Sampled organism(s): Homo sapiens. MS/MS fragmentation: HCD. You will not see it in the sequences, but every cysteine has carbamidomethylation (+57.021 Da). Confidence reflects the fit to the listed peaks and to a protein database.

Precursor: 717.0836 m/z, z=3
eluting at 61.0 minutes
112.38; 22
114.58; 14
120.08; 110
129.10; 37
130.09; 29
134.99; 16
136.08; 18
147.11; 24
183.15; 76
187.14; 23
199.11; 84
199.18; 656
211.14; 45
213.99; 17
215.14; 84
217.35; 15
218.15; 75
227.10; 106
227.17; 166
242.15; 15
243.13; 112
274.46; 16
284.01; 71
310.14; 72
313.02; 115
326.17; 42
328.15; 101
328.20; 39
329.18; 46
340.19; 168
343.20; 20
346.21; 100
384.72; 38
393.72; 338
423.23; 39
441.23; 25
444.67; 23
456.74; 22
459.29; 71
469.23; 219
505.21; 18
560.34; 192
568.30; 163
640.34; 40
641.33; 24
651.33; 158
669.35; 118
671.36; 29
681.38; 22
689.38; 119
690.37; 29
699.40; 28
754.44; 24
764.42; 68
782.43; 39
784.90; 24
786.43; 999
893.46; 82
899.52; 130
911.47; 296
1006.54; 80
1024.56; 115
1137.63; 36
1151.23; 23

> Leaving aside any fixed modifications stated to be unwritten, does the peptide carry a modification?
None to report.

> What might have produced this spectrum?
IIPLEEVTLELLPETLQAK
Estimated confidence: 95%

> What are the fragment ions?
m/z 129.10: y1-18
m/z 130.09: y1-17
m/z 147.11: y1
m/z 183.15: int. IP-28
m/z 187.14: int. TL-28
m/z 199.11: int. PE-28
m/z 199.18: a2
m/z 211.14: int. IP
m/z 215.14: int. TL
m/z 218.15: y2
m/z 227.10: int. PE
m/z 227.17: b2
m/z 242.15: int. LQ
m/z 243.13: int. LE
m/z 310.14: int. PET-18
m/z 328.15: int. PET
m/z 328.20: y3-18
m/z 329.18: y3-17
m/z 340.19: int. PLE
m/z 343.20: int. TLQ
m/z 346.21: y3
m/z 384.72: y7-18^2
m/z 393.72: y7^2
m/z 441.23: int. LPET
m/z 459.29: y4
m/z 469.23: int. PLEE
m/z 560.34: y5
m/z 568.30: int. PLEEV
m/z 669.35: int. PLEEVT
m/z 689.38: y6
m/z 786.43: y7
m/z 899.52: y8
m/z 1137.63: b10

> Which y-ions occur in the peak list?
y1, y2, y3, y4, y5, y6, y7 and y8.

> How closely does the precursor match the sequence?
Against the calculated m/z of 717.0837, the error is -0.2 ppm.

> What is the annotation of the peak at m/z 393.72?
mz=393.72; ion=y7^2; description=the last 7 residues (PETLQAK), charge 2+

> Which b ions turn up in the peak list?
b2 and b10.